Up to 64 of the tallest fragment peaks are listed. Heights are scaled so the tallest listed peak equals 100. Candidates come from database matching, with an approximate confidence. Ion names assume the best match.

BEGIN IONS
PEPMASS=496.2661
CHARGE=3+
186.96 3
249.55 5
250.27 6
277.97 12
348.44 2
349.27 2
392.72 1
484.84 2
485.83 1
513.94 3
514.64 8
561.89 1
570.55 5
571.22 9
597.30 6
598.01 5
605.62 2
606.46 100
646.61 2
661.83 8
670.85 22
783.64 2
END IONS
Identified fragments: y(5) (646.61); y(6) (783.64); y(8)^2+ (513.94); y(9)^2+ (570.55); y(11)^2+ or b(11)^2+ (670.85)
Likeliest peptide: FEALGWHTIWVK, 0.99
Molecular formula: C74H103N17O16
Calculated monoisotopic mass: 1485.7769 Da
Share of listed intensity explained: 17%
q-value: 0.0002
Order not shown by the fragments: F1-A3, G5-W6, T8-K12

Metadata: This sample is of Selaginella moellendorffii origin. Sample conditions: run type: fraction series; material: green tissue; extract: native protein extract, size exclusion chromatography; fraction: SEC fraction 23. Protease: trypsin. Data acquired on Orbitrap Fusion Lumos. MS2 resolution: low (0.5 m/z tolerance).